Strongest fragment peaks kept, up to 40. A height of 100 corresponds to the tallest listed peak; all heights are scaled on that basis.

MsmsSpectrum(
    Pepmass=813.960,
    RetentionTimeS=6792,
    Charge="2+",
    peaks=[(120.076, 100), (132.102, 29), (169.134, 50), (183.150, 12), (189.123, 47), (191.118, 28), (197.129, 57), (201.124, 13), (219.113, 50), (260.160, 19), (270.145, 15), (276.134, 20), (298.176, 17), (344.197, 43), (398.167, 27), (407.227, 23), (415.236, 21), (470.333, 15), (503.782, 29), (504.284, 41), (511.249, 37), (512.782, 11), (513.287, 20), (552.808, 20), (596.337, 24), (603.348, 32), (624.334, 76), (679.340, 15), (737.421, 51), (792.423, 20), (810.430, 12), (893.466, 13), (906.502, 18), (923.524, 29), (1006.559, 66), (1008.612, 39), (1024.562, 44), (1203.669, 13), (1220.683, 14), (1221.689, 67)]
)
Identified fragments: 132.10 (y1), 169.13 (internal PV-CO), 183.15 (a2), 189.12 (y2), 191.12 (internal FA-CO), 197.13 (internal PV), 201.12 (internal IS), 219.11 (internal FA), 260.16 (y3), 276.13 (internal FAG), 298.18 (a3), 344.20 (internal PVF), 398.17 (internal PDGQ), 407.23 (y4), 415.24 (internal PVFA), 511.25 (b5), 596.34 (a6), 603.35 (y6), 624.33 (b6), 737.42 (b7), 906.50 (b9-NH3), 923.52 (b9), 1006.56 (b10-H2O), 1024.56 (b10), 1203.67 (b12-NH3), 1220.68 (b12)
Possible peptides:
1. LPDGQLISVTPVFAGL [0.99]
Chemical formula: C76H123N17O22
Theoretical neutral mass: 1625.9029 Da
Explained intensity: 67%
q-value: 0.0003
Protein match: Acyltransferase MbtK/IucB-like conserved domain-containing protein (SMACR_03581, A0A8S9A7N2)
Position in protein: 9-24
Measured neutral mass: 1625.905 Da
Order not fixed by the main ion series: L1-Q5, S8-V9, P11-V12

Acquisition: Species sampled: Sordaria macrospora. Recorded for this sample: strain: R19027 (wild type); genotype: wild type; genome: PRJNA391581; material: mycelium; time: 7 days; medium: BMM liquid medium; method: trypsin digestion, pH 8. Enzymatic digestion was performed using trypsin.